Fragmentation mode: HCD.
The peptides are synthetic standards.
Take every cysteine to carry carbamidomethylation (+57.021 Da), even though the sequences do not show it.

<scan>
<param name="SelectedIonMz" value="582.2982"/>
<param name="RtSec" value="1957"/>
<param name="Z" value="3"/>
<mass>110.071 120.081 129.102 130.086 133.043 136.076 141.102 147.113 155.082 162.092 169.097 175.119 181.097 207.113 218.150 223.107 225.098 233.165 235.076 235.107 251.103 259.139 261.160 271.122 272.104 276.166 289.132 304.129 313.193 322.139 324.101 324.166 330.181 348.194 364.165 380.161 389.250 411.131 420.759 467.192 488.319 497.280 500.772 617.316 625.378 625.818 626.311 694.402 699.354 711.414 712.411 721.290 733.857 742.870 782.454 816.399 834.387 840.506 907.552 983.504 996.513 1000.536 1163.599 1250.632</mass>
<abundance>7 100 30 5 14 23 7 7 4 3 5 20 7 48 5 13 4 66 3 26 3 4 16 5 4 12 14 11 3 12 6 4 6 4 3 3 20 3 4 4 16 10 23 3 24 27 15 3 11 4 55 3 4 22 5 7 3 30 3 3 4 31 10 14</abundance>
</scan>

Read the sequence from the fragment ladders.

Taking the precursor at m/z 582.2982 with its charge of 3+, we get a neutral mass of 1743.873 Da.

y series, C-terminal end first, starting from the mass of water plus a proton (19.018):
y1 175.119: +156.101 = R
y2 276.166: +101.047 = T
y3 389.250: +113.084 = L/I
y4 488.319: +99.069 = V
y5 625.378: +137.059 = H
y6 712.411: +87.033 = S
y7 840.506: +128.095 = K
y8 1000.536: +160.030 = C(+57.02)
y9 1163.599: +163.063 = Y
y10 1250.632: +87.033 = S
From the end of the y ladder to the whole peptide (MH+): 494.25 = a stretch that the mass alone does not identify

Reading the b ions from the N-terminus, with a proton (1.007) as the start:
b2 261.160: +260.153 = a gap that could be F + L/I
b3 348.194: +87.034 = S

Joining the ladders at b 348.194 and y 1250.632: 147.06 = F

Reading, N- to C-terminus: <gap 260.153>SFSYCKSHVLTR (unresolved stretches are given as masses). L = Leu or Ile.

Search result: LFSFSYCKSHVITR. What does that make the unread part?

LF accounts for the 260.153 gap (calc. 260.152).
Total: 1743.877 Da calculated, 1743.873 Da from the precursor.

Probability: 0.99
Assignments:
110.071,immonium H
120.081,immonium F
133.043,immonium C(cam)
136.076,immonium Y
175.119,y1
207.113,internal-FS-CO
223.107,internal-SY-CO
225.098,internal-SH
233.165,a2
235.107,internal-FS
251.103,internal-SY
259.139,y2-NH3
261.160,b2
276.166,y2
289.132,internal-CK
304.129,internal-SFS-H2O
313.193,y5++
322.139,internal-SFS
324.101,internal-YC
324.166,internal-SHV
330.181,b3-H2O
348.194,b3
389.250,y3
411.131,internal-SYC
420.759,y7++
488.319,y4
500.772,y8++
625.378,y5
625.818,y10++
694.402,y6-H2O
699.354,y11++
712.411,y6
742.870,y12++
816.399,y13++
840.506,y7
983.504,y8-NH3
1000.536,y8
1163.599,y9
1250.632,y10